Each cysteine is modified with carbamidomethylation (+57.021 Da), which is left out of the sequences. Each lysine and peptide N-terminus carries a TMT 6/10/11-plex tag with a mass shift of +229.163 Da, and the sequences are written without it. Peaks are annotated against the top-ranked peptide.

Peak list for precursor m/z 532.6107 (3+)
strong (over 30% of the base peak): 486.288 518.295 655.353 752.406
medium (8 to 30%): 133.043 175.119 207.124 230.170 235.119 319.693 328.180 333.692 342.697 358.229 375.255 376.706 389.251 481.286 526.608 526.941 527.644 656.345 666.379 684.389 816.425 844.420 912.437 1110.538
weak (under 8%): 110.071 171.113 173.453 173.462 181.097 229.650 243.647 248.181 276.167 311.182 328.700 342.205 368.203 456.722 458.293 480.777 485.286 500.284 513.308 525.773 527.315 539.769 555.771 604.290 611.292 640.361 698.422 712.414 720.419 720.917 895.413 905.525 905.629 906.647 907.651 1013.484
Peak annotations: {"imm H": 110.07, "imm C(cam)": 133.04, "y1": 175.12, "internal-PH-CO": 207.12, "whole tag": 230.17, "internal-PH": 235.12, "y2": 276.17, "y5^2+": 328.18, "b1": 358.23, "y6^2+": 376.71, "y3": 389.25, "y7^2+": 456.72, "a2": 458.29, "b2": 486.29, "y4-H2O": 500.28, "y4": 518.30, "parent-H2O^3+": 526.61, "parent-NH3^3+": 526.94, "b7^2+": 539.77, "y9^2+": 555.77, "b8^2+": 604.29, "y10-NH3^2+": 611.29, "y5": 655.35, "b4-H2O": 666.38, "b4": 684.39, "y6": 752.41, "a5": 816.43, "b5": 844.42, "y7-NH3": 895.41, "y7": 912.44, "y8": 1013.48, "y9": 1110.54}
Candidate sequences: {"QQPTCPHELTR": "99%"}
Mods: only the fixed ones
Formula: C64[13C]4H111N20[15N]O21S
Precursor error: +0.9 ppm
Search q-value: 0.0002
Protein match: Cilia- and flagella-associated protein 77 (CFAP77, Q6ZQR2)
Measured neutral mass: 1594.810 Da

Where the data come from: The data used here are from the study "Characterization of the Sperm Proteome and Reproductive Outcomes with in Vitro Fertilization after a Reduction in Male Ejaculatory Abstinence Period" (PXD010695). Sampled organism(s): Homo sapiens. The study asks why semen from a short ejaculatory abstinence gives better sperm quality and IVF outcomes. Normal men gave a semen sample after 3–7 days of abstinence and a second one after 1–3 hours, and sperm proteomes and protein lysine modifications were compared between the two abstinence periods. Conditions of this sample: material: sperm from semen; clinical group: normal. Digested with trypsin. Mass spectrometer Orbitrap Fusion, fragmentation HCD.